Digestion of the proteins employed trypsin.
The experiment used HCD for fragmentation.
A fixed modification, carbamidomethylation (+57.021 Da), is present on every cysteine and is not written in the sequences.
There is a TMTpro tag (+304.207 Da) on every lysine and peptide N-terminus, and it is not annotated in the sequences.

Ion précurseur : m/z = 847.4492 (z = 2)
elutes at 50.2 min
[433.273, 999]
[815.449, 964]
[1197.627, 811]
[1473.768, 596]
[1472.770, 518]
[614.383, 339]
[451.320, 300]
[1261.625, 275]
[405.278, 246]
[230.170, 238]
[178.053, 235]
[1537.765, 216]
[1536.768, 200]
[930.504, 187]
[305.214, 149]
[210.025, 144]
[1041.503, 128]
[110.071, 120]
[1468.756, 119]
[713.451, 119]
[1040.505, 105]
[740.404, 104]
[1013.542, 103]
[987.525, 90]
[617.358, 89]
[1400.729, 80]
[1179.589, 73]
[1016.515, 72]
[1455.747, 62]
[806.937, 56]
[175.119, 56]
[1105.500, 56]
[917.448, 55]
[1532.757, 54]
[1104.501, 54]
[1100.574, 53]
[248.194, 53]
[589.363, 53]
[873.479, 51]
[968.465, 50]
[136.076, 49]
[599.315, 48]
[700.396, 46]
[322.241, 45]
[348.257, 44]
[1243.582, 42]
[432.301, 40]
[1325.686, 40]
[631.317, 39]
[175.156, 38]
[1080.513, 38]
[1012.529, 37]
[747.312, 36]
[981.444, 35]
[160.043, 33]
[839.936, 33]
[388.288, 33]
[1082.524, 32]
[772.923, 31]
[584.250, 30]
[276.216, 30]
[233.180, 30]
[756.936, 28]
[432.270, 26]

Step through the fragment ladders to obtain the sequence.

The precursor, m/z 847.4492 with charge state 2+, has neutral mass 1692.884 Da.

From the C-terminus, the y series, with water plus one proton (19.018) as its origin:
y1 451.320: +432.302 = K(+304.21)
y2 614.383: +163.063 = Y
y3 713.451: +99.068 = V
y4 873.479: +160.028 = C(+57.02)
y5 930.504: +57.025 = G
y ion 1261.625: +331.121 = residues not identified by this step
Step from the last y ion to MH+: 432.27 = Q with the terminal +304.21

Start at 1.007 (a proton) and follow the b series from the N-terminus:
b1 433.273: +432.266 = Q with the terminal +304.21
b3 617.358: +184.085 = tentatively P + S, order unknown
b ion 981.444: +364.086 = residues not identified by this step
b ion 1080.513: +99.069 = V
b ion 1243.582: +163.069 = Y
From the last b ion to the whole peptide (MH+ - H2O): 432.30 = K(+304.21)

Across the two ladders, b 617.358 to the complement of y 930.504: 147.04 = M(+15.99)

What the steps support is Q{184.085}M[Oxidation]GCVYK; they leave the rest open.

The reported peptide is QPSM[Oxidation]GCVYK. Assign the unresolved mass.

PS accounts for the 184.085 gap (calc. 184.085).
Whole peptide: calculated 1692.882 Da, measured 1692.884.

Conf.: confident
Peak labels:
ion	m/z
immonium Y	136.076
intact tag	305.214
a1	405.278
b1	433.273
y1	451.320
a3	589.363
y8-CH4SO²⁺	599.315
y2	614.383
b3	617.358
y8²⁺	631.317
b4-CH4SO	700.396
y3	713.451
p-CH4SO²⁺	815.449
y4	873.479
b6-CH4SO	917.448
y5	930.504
b6	981.444
y6-CH4SO	1013.542
b7-CH4SO	1016.515
b7	1080.513
y7-CH4SO	1100.574
y8-CH4SO	1197.627
b8	1243.582
y8	1261.625